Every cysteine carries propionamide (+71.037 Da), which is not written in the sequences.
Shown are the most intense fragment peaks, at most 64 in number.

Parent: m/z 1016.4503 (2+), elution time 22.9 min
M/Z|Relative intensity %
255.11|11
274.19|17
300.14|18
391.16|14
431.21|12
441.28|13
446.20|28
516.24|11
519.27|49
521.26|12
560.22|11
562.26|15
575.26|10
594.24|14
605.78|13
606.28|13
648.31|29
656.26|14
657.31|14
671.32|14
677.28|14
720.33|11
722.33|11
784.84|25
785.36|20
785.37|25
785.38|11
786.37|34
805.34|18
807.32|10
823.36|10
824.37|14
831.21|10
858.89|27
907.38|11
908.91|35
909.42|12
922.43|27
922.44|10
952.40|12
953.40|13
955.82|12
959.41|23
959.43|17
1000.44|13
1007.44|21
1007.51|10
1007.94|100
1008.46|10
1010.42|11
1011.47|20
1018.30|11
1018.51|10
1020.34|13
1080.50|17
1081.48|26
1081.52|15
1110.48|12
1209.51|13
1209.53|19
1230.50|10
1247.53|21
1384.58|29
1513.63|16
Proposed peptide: NTTFETEEASHHEACVR
Match confidence: 0.99
Molecular formula: C83H126N26O32S
Precursor mass error: +5.3 ppm
Matched intensity: 53%
Cleavages seen: 11 of 16
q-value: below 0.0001
Source protein: Septin-8 (SEPTIN8, Q92599)
Residues: 66-82
Observed mass: 2030.886 Da
Cleavage: one end was not made by the enzyme
Residues the ladder does not order: T3-F4, T6-E7, A9-S10, A14-C15, V16-R17
Fragment matches: p-17^2+ = 1007.94 | y4 = 519.27 | y15^2+ = 908.91 | b12 = 1384.58 | y5 = 648.31 | b4-18 = 446.20 | y7 = 922.43 | y13^2+ = 784.84 | y6 = 785.37 | p-18^2+ = 1007.44 | b11 = 1247.53 | y10 = 1209.53 | b7-18 = 805.34 | y16^2+ = 959.43 | y2 = 274.19 | y9 = 1080.50 | b13 = 1513.63 | b6-17 = 677.28 | b8 iso1 = 953.40 | b8 = 952.40 | b10 = 1110.48 | y3-17 = 431.21 | y12^2+ = 720.33 | b5-18 = 575.26 | b7 = 823.36 | b11-17 = 1230.50

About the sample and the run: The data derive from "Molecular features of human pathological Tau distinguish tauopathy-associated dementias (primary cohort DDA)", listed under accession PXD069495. Organism(s): Homo sapiens. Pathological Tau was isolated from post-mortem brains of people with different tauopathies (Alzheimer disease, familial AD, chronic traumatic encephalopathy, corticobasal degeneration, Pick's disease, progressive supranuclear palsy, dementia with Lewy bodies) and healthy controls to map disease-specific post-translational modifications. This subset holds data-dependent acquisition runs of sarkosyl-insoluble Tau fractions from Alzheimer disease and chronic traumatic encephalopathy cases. Sample details: material: cerebral cortex; clinical group: chronic traumatic encephalopathy; extract: sarkosyl-insoluble fraction. Proteolytic enzyme: trypsin. The experiment used timsTOF Pro as its mass spectrometer.